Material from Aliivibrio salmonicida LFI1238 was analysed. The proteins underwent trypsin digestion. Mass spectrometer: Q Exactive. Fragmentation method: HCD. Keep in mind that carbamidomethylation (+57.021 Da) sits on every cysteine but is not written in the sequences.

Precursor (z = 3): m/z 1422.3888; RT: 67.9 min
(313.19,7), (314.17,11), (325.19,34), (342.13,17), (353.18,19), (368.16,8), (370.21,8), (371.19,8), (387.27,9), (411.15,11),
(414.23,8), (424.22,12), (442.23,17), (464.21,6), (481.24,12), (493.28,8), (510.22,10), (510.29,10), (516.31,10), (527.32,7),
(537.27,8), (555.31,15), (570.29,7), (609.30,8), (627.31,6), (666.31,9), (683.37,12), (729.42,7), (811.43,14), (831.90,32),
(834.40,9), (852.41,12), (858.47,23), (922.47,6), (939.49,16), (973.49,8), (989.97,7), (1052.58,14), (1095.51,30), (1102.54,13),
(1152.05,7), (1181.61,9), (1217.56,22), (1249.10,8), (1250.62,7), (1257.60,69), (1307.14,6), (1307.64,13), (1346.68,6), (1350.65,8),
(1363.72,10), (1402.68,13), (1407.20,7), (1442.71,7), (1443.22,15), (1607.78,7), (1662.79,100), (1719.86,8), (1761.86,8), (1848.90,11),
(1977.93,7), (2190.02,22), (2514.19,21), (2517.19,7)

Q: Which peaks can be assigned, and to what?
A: 313.19 b4, 314.17 int(LAE), 325.19 int(PNL), 342.13 int(PDE), 353.18 int(ELQ-H2O), 370.21 int(LQQ), 371.19 int(ELQ), 387.27 y3, 414.23 a5, 424.22 b5-H2O, 442.23 b5, 464.21 int(YGKD), 516.31 y4, 527.32 a6, 537.27 int(PNLPD), 555.31 b6, 666.31 int(PNLPDE), 683.37 b7, 729.42 y6, 811.43 b8, 831.90 y14++, 858.47 y7, 922.47 b9-NH3, 939.49 b9, 973.49 y8, 1052.58 b10, 1095.51 y19++, 1102.54 y9, 1152.05 y20++, 1181.61 b11, 1217.56 y10, 1249.10 y22-NH3++, 1257.60 y22++, 1307.14 y23++, 1307.64 y23++ iso1, 1350.65 y24++, 1363.72 b13-H2O, 1402.68 y12, 1407.20 y25++, 1442.71 y26++, 1443.22 y26++ iso1, 1662.79 y14, 1761.86 y15, 1848.90 y16, 1977.93 y17, 2190.02 y19, 2514.19 y22

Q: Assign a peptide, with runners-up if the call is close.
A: {"AGLAELQQQIESIALSVPNLPDESVPYGKDEDENVEVLR": "99%"}

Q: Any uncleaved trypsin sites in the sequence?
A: It contains 1, located after K29.

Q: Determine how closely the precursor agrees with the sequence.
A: That is an error of +1.4 ppm, since the calculated m/z is 1422.3868.

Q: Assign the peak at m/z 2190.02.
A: That's y19 at m/z 2190.02, in other words the last 19 residues (PDESVPYGKDEDENVEVLR), charge 1+.

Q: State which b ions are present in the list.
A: b4, b5, b6, b7, b8, b9, b10 and b11.